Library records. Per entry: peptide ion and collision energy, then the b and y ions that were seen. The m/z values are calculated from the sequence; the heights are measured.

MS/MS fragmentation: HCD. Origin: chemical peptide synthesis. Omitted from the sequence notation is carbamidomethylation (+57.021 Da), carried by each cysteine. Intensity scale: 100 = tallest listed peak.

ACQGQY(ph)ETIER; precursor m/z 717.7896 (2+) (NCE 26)
BEGIN PEAKS
• 175.119; 12.00 (y1)
• 232.075; 42.99 (b2)
• 304.162; 20.00 (y2)
• 360.134; 17.00 (b3)
• 417.155; 5.00 (b4)
• 417.246; 10.00 (y3)
• 509.716; 4.00 (y7(2+))
• 518.293; 16.00 (y4)
• 538.226; 3.00 (y8(2+))
• 545.214; 5.00 (b5)
• 602.256; 54.00 (y9(2+))
• 647.336; 17.00 (y5)
• 682.271; 30.00 (y10(2+))
• 788.243; 4.00 (b6)
• 890.366; 34.01 (y6)
• 917.286; 3.00 (b7)
• 1018.424; 9.00 (y7)
• 1075.446; 100.00 (y8)
• 1131.418; 2.00 (b9)
• 1203.504; 3.00 (y9)
• 1260.460; 2.00 (b10)
END PEAKS

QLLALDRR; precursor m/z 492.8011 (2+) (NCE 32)
BEGIN PEAKS
• 175.119; 96.00 (y1)
• 242.150; 38.99 (b2)
• 315.688; 8.00 (y5(2+))
• 331.220; 100.00 (y2)
• 355.234; 25.00 (b3)
• 372.230; 18.01 (y6(2+))
• 405.745; 3.00 (b7(2+))
• 426.271; 6.00 (b4)
• 428.772; 17.00 (y7(2+))
• 446.247; 6.00 (y3)
• 559.331; 8.00 (y4)
• 630.368; 16.00 (y5)
• 654.382; 14.00 (b6)
• 743.452; 21.00 (y6)
• 810.483; 10.00 (b7)
END PEAKS

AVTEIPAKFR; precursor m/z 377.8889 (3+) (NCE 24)
BEGIN PEAKS
• 171.113; 15.00 (b2)
• 175.119; 3.00 (y1)
• 309.690; 34.01 (y5(2+))
• 322.187; 2.00 (y2)
• 366.232; 23.00 (y6(2+))
• 430.753; 4.00 (y7(2+))
• 450.282; 3.00 (y3)
• 481.277; 52.98 (y8(2+))
• 521.319; 6.00 (y4)
• 530.811; 5.00 (y9(2+))
• 618.372; 100.00 (y5)
• 731.456; 11.00 (y6)
• 860.499; 2.00 (y7)
END PEAKS

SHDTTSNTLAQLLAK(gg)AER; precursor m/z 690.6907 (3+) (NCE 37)
BEGIN PEAKS
• 175.119; 45.00 (y1)
• 225.098; 27.00 (b2)
• 304.162; 8.00 (y2)
• 340.125; 9.00 (b3)
• 372.151; 2.00 (b7(2+))
• 375.199; 22.00 (y3)
• 401.233; 4.00 (y6(2+))
• 422.675; 25.00 (b8(2+))
• 441.173; 4.00 (b4)
• 479.217; 6.00 (b9(2+))
• 514.736; 4.00 (b10(2+))
• 542.221; 11.00 (b5)
• 617.337; 38.99 (y4)
• 629.253; 8.00 (b6)
• 688.374; 98.00 (y5)
• 743.295; 25.00 (b7)
• 801.458; 100.00 (y6)
• 844.343; 56.01 (b8)
• 914.542; 56.01 (y7)
• 957.427; 15.00 (b9)
• 1028.464; 21.00 (b10)
• 1042.600; 38.99 (y8)
• 1113.637; 41.99 (y9)
• 1156.523; 15.00 (b11)
• 1226.722; 5.00 (y10)
END PEAKS

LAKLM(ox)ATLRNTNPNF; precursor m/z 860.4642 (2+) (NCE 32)
BEGIN PEAKS
• 185.128; 9.00 (b2)
• 280.129; 17.00 (y2)
• 313.223; 17.00 (b3)
• 377.182; 100.00 (y3)
• 426.307; 42.99 (b4)
• 644.380; 7.00 (b6)
• 672.377; 33.01 (b12(2+))
• 720.903; 8.00 (b13(2+))
• 745.428; 6.00 (b7)
• 768.404; 27.00 (y13(2+))
• 777.925; 12.00 (b14(2+))
• 862.417; 13.00 (y7)
• 975.501; 22.00 (y8)
• 1076.548; 18.01 (y9)
• 1147.585; 43.99 (y10)
• 1294.621; 30.00 (y11)
• 1343.746; 83.98 (b12)
• 1407.705; 23.00 (y12)
END PEAKS

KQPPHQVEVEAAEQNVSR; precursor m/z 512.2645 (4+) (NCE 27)
BEGIN PEAKS
• 175.119; 7.00 (y1)
• 238.135; 1.00 (y4(2+))
• 257.161; 4.00 (b2)
• 262.151; 33.01 (y2)
• 302.164; 7.00 (y5(2+))
• 361.219; 23.00 (y3)
• 366.685; 3.00 (y6(2+))
• 391.540; 3.00 (b10(3+))
• 402.204; 2.00 (y7(2+))
• 408.230; 2.00 (b7(2+))
• 415.219; 3.00 (b11(3+))
• 437.723; 1.00 (y8(2+))
• 438.898; 2.00 (b12(3+))
• 472.751; 16.00 (b8(2+))
• 475.262; 58.01 (y4)
• 522.285; 25.00 (b9(2+))
• 562.613; 2.00 (b15(3+))
• 586.807; 64.99 (b10(2+))
• 603.321; 50.00 (y5)
• 622.325; 100.00 (b11(2+))
• 657.844; 64.01 (b12(2+))
• 722.365; 17.00 (b13(2+))
• 732.363; 21.00 (y6)
• 786.394; 8.00 (b14(2+))
• 803.401; 5.00 (y7)
• 815.452; 3.00 (b7)
• 843.416; 3.00 (b15(2+))
• 874.438; 2.00 (y8)
• 944.495; 2.00 (b8)
• 1043.563; 2.00 (b9)
• 1172.606; 1.00 (b10)
END PEAKS

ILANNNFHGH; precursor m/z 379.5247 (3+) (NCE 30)
BEGIN PEAKS
• 156.077; 50.00 (y1)
• 213.098; 97.02 (y2)
• 227.175; 25.00 (b2)
• 350.157; 100.00 (y3)
• 363.159; 21.00 (y6(2+))
• 420.181; 33.01 (y7(2+))
• 455.699; 28.00 (y8(2+))
• 497.226; 50.00 (y4)
• 526.298; 25.00 (b5)
• 611.268; 29.00 (y5)
• 725.311; 54.98 (y6)
• 839.354; 33.01 (y7)
• 910.391; 27.00 (y8)
END PEAKS

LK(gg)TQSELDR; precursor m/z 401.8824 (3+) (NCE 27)
BEGIN PEAKS
• 175.119; 37.99 (y1)
• 202.119; 6.00 (y3(2+))
• 290.146; 32.01 (y2)
• 310.156; 5.00 (y5(2+))
• 336.687; 4.00 (b5(2+))
• 356.229; 15.00 (b2)
• 374.185; 3.00 (y6(2+))
• 403.230; 100.00 (y3)
• 457.277; 8.00 (b3)
• 515.264; 8.00 (b8(2+))
• 532.273; 42.99 (y4)
• 545.778; 12.00 (y8(2+))
• 585.336; 6.00 (b4)
• 619.305; 60.99 (y5)
• 672.367; 7.00 (b5)
• 747.363; 6.00 (y6)
• 801.410; 3.00 (b6)
• 848.411; 11.00 (y7)
END PEAKS

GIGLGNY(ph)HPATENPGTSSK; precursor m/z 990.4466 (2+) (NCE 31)
BEGIN PEAKS
• 147.113; 4.00 (y1)
• 171.113; 3.00 (b2)
• 228.134; 13.00 (b3)
• 234.145; 12.00 (y2)
• 321.177; 22.00 (y3)
• 341.218; 3.00 (b4)
• 422.225; 10.00 (y4)
• 479.246; 7.00 (y5)
• 576.299; 89.99 (y6)
• 613.294; 2.00 (y12(2+))
• 690.342; 25.00 (y7)
• 702.801; 1.00 (b13(2+))
• 734.809; 6.00 (y13(2+))
• 755.312; 7.00 (b7)
• 779.838; 1.00 (b15(2+))
• 791.830; 9.00 (y14(2+))
• 819.384; 9.00 (y8)
• 820.341; 49.00 (y15(2+))
• 830.362; 1.00 (b16(2+))
• 876.883; 17.00 (y16(2+))
• 892.371; 66.02 (b8)
• 905.394; 62.01 (y17(2+))
• 917.394; 1.00 (b18(2+))
• 920.432; 15.00 (y9)
• 961.936; 5.00 (y18(2+))
• 989.424; 4.00 (b9)
• 991.469; 9.00 (y10)
• 1060.461; 13.00 (b10)
• 1088.522; 100.00 (y11)
• 1161.509; 4.00 (b11)
• 1225.581; 18.99 (y12)
• 1290.551; 15.00 (b12)
• 1404.594; 39.99 (b13)
• 1468.610; 3.00 (y13)
• 1558.669; 3.00 (b15)
• 1582.653; 1.00 (y14)
• 1639.675; 4.00 (y15)
END PEAKS

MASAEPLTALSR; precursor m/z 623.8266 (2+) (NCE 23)
BEGIN PEAKS
• 203.085; 16.00 (b2)
• 262.151; 2.00 (y2)
• 290.117; 7.00 (b3)
• 361.154; 6.00 (b4)
• 375.235; 2.00 (y3)
• 379.232; 6.00 (y7(2+))
• 443.753; 3.00 (y8(2+))
• 446.272; 4.00 (y4)
• 490.197; 31.01 (b5)
• 522.788; 9.00 (y10(2+))
• 547.320; 4.00 (y5)
• 558.306; 4.00 (y11(2+))
• 660.404; 2.00 (y6)
• 700.333; 1.00 (b7)
• 757.457; 100.00 (y7)
• 801.381; 1.00 (b8)
• 886.499; 18.99 (y8)
• 957.536; 9.00 (y9)
• 1044.568; 25.00 (y10)
• 1115.605; 5.00 (y11)
END PEAKS